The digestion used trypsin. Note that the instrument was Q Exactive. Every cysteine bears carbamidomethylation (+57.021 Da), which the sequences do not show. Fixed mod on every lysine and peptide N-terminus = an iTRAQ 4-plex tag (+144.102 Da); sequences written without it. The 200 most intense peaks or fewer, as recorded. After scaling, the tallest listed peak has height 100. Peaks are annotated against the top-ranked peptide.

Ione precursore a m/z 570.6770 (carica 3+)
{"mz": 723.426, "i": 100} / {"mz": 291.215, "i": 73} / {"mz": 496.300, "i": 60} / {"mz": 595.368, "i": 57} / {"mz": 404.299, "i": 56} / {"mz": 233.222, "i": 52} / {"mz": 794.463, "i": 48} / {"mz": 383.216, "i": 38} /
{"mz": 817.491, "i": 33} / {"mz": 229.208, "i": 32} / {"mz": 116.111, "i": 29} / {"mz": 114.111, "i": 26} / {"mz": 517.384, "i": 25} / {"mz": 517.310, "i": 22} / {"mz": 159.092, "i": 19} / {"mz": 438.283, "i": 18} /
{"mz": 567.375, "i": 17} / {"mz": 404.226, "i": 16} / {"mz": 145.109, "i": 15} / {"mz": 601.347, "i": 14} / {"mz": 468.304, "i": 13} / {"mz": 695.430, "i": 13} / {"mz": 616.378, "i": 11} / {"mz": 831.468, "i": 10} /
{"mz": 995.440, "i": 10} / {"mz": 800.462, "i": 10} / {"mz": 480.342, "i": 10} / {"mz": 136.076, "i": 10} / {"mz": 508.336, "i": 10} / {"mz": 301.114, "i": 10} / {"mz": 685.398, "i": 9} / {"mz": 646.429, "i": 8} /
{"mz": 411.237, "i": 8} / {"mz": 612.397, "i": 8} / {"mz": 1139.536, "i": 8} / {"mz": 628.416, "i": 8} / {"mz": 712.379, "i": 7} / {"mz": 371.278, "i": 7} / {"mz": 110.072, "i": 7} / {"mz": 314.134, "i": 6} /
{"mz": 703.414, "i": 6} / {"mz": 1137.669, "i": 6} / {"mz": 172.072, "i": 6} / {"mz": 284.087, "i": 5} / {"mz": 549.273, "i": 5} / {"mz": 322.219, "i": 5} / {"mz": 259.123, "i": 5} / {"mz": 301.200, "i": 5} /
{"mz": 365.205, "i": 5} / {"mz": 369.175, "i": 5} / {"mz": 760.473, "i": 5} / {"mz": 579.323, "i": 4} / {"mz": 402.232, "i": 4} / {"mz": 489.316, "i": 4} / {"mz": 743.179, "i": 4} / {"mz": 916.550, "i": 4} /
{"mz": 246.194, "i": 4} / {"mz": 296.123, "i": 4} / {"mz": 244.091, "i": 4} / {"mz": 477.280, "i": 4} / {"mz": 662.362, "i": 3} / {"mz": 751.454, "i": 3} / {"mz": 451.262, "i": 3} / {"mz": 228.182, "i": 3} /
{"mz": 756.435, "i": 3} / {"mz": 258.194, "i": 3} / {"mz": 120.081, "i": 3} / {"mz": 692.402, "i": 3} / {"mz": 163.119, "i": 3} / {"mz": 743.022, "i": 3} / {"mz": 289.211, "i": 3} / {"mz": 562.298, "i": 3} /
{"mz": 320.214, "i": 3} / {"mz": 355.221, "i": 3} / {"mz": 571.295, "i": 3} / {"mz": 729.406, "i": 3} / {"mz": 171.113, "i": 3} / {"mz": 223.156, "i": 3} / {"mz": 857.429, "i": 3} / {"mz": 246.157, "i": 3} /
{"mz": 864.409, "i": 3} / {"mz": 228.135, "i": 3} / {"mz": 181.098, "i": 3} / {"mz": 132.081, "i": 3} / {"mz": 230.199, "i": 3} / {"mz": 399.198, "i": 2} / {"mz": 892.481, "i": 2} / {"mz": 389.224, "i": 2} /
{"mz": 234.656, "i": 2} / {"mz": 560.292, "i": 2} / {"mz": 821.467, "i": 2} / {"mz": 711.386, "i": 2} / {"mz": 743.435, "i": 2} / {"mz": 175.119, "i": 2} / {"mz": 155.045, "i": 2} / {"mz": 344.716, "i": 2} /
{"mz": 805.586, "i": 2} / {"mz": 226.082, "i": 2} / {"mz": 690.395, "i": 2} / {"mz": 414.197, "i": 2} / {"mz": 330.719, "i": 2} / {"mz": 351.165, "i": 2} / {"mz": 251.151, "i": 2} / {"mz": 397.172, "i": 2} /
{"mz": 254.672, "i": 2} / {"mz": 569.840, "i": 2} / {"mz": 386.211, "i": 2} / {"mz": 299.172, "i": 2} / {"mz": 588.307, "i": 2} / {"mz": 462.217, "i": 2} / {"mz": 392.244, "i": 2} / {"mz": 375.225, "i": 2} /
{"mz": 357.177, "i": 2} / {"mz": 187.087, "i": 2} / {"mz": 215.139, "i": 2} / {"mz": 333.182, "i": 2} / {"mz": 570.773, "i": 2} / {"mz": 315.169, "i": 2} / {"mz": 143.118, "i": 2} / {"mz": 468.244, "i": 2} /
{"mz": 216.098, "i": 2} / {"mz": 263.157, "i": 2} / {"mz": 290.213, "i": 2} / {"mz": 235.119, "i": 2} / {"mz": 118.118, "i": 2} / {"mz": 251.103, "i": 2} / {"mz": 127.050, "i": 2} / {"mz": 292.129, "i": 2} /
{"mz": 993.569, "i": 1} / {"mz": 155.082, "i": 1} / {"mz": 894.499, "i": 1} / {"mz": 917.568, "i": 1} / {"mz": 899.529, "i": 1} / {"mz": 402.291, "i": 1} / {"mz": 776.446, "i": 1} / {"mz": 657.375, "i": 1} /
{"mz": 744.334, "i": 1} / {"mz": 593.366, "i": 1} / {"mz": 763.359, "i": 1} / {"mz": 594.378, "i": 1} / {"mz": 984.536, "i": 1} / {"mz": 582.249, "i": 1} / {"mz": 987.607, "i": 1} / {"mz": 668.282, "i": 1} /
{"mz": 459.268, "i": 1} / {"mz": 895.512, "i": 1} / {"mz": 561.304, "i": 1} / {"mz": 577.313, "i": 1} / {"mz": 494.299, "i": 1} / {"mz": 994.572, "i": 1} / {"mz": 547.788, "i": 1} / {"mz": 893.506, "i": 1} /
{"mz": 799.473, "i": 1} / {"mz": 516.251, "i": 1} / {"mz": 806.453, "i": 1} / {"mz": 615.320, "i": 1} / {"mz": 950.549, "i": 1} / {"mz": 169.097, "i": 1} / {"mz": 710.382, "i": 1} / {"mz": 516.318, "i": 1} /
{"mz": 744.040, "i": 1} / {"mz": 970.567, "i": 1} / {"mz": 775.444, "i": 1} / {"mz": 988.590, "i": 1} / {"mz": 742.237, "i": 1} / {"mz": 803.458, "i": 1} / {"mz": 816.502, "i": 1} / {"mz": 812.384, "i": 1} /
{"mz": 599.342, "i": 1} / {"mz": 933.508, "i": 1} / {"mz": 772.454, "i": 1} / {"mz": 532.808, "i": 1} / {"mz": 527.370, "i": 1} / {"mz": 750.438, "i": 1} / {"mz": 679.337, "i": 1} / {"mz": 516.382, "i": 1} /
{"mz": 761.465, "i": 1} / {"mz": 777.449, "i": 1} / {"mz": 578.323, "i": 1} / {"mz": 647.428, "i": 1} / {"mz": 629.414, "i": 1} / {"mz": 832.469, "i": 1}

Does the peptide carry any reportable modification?
No.

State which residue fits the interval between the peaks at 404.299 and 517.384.
Gap 113.085: leucine or isoleucine (L/I), residue mass 113.084.

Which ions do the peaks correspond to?
110.072 → immonium H
114.111 → tag reporter
116.111 → tag reporter
143.118 → int AV-CO
145.109 → tag ion
171.113 → int AV
172.072 → int GN
216.098 → int NE-CO
223.156 → int HL-CO
226.082 → int NE-H2O
228.135 → int VQ
244.091 → int NE
246.157 → b1+
251.151 → int HL
291.215 → y1+
299.172 → int VQA
301.114 → int GNE
355.221 → a2+
357.177 → int NEL
365.205 → b2-H2O+
383.216 → b2+
389.224 → b6-NH3++
404.299 → y2+
414.197 → int GNEL
468.304 → a3+
494.299 → y8++
496.300 → b3+
517.384 → y3+
532.808 → b9++
567.375 → a4+
595.368 → b4+
628.416 → y4-H2O+
629.414 → y4-H2O+ isotope
646.429 → y4+
647.428 → y4+ isotope
695.430 → a5+
723.426 → b5+
743.435 → y5-NH3+
760.473 → y5+
776.446 → b6-H2O+
777.449 → b6-H2O+ isotope
794.463 → b6+
799.473 → y6-H2O+
800.462 → y6-NH3+
817.491 → y6+
899.529 → y7-NH3+
916.550 → y7+
950.549 → b8+
970.567 → y8-NH3+

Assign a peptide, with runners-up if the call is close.
THLVQAVGNELLK, probability 99%
Apparently also in the isolation window: ILHPTDYQYFK, charge 3, m/z 571.65; its peaks: b2+ 371.278, y2+ 438.283, b3+ 508.336, y3+ 601.347, y4+ 729.406, b6+ 821.467